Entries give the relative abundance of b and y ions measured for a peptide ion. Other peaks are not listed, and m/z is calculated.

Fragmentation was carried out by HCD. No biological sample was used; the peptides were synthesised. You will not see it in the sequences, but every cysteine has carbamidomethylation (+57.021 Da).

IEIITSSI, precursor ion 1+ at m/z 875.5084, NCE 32
132.102 : 2 y1+
219.134 : 10 y2+
243.134 : 100 b2+
306.166 : 4 y3+
356.218 : 74 b3+
407.214 : 5 y4+
469.302 : 8 b4+
520.298 : 3 y5+
570.350 : 4 b5+
657.382 : 1 b6+

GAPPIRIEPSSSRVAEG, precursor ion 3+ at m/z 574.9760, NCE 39
129.066 : 4 b2+
445.222 : 2 y9++
592.357 : 2 b6+
618.321 : 2 y6+
644.336 : 3 y12++
700.878 : 6 y13++
705.353 : 5 y7+
749.405 : 100 y14++
792.385 : 6 y8+
797.931 : 20 y15++
889.437 : 17 y9+
1018.480 : 3 y10+
1131.564 : 4 y11+

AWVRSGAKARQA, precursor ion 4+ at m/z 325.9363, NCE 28
218.114 : 2 y2+
258.124 : 12 b2+
287.177 : 11 y5++
315.518 : 3 y9+++
348.540 : 100 y10+++
351.206 : 2 y7++
357.192 : 5 b3+
374.215 : 21 y3+
394.722 : 5 y8++
404.563 : 2 b11+++
410.567 : 52 y11+++
445.252 : 93 y4+
464.262 : 7 b9++
472.773 : 19 y9++
513.293 : 2 b4+
522.307 : 78 y10++
542.312 : 3 b10++
573.347 : 14 y5+
657.347 : 10 b6+
788.437 : 2 y8+

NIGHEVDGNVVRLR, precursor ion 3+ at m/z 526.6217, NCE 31
175.119 : 4 y1+
228.134 : 10 b2+
285.156 : 1 b3+
407.256 : 20 y7++
422.215 : 2 b4+
464.770 : 5 y8++
514.304 : 12 y9++
551.257 : 2 b5+
578.825 : 29 y10++
647.355 : 17 y11++
675.865 : 100 y12++
732.408 : 2 y13++
765.353 : 2 b7+
813.505 : 4 y7+

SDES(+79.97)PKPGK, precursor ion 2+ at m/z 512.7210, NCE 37
147.113 : 27 y1+
203.066 : 36 b2+
204.134 : 17 y2+
301.187 : 100 y3+
526.335 : 22 y5+

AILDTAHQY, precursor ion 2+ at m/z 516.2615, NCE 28
182.081 : 3 y1+
185.128 : 44 b2+
298.213 : 3 b3+
310.140 : 4 y2+
413.239 : 2 b4+
424.201 : 4 y7++
447.199 : 15 y3+
480.743 : 1 y8++
518.236 : 6 y4+
619.283 : 22 y5+
734.310 : 48 y6+
847.394 : 100 y7+
960.479 : 1 y8+

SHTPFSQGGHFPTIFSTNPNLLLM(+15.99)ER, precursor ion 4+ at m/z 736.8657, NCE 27
175.119 : 3 y1+
212.103 : 22 b4++
225.098 : 36 b2+
226.102 : 3 y3++
304.162 : 6 y2+
326.146 : 32 b3+
339.186 : 3 y5++
451.197 : 15 y3+
501.276 : 100 y8++
518.733 : 6 b10++
547.932 : 5 b15+++
558.298 : 6 y9++
564.281 : 51 y4+
576.943 : 4 b16+++
592.268 : 9 b11++
677.365 : 52 y5+
680.990 : 2 b19+++
691.318 : 20 b13++
747.860 : 69 b14++
756.699 : 9 b21+++
785.358 : 3 b7+
790.449 : 28 y6+
821.394 : 41 b15++
864.910 : 15 b16++
904.492 : 14 y7+
915.434 : 14 b17++
972.455 : 49 b18++
1001.545 : 69 y8+
1036.459 : 3 b10+
1078.003 : 8 b20++
1115.588 : 6 y9+
1183.528 : 10 b11+
1303.667 : 2 y11+

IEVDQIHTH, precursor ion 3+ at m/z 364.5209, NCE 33
129.066 : 2 y2++
156.077 : 100 y1+
243.134 : 6 b2+
257.124 : 27 y2+
394.183 : 24 y3+
507.267 : 7 y4+
750.353 : 14 y6+

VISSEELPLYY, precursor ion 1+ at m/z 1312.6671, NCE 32
213.160 : 18 b2+
300.192 : 7 b3+
345.145 : 83 y2+
458.229 : 9 y3+
516.266 : 23 b5+
555.281 : 100 y4+
645.309 : 93 b6+
668.365 : 14 y5+
758.393 : 22 b7+
855.446 : 21 b8+